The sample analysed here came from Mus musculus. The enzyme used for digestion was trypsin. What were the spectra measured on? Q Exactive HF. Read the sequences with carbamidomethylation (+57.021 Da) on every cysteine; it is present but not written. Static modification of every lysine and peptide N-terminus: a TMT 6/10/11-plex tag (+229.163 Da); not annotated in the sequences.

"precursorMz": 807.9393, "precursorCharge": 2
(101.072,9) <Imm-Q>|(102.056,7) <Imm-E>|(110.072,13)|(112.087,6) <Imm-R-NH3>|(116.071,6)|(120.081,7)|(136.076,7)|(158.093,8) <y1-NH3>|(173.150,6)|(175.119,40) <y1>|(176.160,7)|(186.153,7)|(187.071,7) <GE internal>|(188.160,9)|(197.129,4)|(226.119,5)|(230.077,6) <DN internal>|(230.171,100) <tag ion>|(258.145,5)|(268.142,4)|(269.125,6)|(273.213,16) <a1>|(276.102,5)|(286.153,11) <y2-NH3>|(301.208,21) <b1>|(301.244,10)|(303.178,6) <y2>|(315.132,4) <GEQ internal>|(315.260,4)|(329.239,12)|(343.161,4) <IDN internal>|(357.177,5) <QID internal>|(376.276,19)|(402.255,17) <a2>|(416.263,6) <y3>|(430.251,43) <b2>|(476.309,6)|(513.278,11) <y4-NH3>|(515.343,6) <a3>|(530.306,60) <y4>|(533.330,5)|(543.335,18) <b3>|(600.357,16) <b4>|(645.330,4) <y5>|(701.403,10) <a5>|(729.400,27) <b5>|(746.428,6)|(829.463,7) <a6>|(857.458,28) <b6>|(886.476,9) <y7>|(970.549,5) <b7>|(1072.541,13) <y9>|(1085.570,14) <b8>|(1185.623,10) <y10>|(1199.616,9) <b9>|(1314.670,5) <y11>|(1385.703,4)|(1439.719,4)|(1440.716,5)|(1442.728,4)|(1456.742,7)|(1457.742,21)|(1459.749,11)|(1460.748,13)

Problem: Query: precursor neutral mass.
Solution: 1613.864 Da, which is the difference m/z − 1.00728 multiplied by 2.

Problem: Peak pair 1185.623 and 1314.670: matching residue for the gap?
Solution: The residue matching the gap of 129.047 is glutamate (E), residue mass 129.043.

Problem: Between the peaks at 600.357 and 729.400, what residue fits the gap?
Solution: The gap amounts to 129.043; the matching residue is glutamate (E) at residue mass 129.043.

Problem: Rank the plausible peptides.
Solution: AELGEQIDNLQR
Posterior probability: 0.99

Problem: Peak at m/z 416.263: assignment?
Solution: The peak at m/z 416.263 is y3: the last 3 residues (LQR), charge 1+.

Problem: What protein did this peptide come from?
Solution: Myosin-2 (Myh2, G3UW82), residues 1208 to 1219; it is shared, with other genes numbering 6.

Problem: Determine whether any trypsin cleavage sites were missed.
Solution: Missed cleavages: none.

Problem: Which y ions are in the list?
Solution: y1, y2, y3, y4, y5, y7, y9, y10 and y11.